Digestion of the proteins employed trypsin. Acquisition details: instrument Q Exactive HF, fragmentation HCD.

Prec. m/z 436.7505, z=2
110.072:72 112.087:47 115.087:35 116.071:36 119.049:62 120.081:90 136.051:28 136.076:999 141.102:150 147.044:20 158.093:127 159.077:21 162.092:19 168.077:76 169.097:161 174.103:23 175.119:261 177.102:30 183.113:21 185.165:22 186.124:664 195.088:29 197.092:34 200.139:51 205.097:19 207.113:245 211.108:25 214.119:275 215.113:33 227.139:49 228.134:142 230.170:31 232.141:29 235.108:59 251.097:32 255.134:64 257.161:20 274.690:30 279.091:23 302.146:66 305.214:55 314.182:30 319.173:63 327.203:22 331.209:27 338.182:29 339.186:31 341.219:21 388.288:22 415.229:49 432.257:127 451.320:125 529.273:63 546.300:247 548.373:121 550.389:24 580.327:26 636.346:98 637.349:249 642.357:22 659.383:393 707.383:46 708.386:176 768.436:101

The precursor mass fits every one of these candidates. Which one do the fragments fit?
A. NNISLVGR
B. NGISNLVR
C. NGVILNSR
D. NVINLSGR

D: NVINLSGR. Ion types: b and y; matched: 3 for A, 1 for B, 1 for C and 8 for D.

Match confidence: 0.99
Labelled peaks:
175.119  y1
232.141  y2
319.173  y3
432.257  y4
546.300  y5
659.383  y6
214.119  b2
327.203  b3
158.093  y1-NH3
215.113  y2-NH3
302.146  y3-NH3
415.229  y4-NH3
529.273  y5-NH3
642.357  y6-NH3
197.092  b2-NH3
186.124  a2
341.219  internal INL
112.087  immonium R-NH3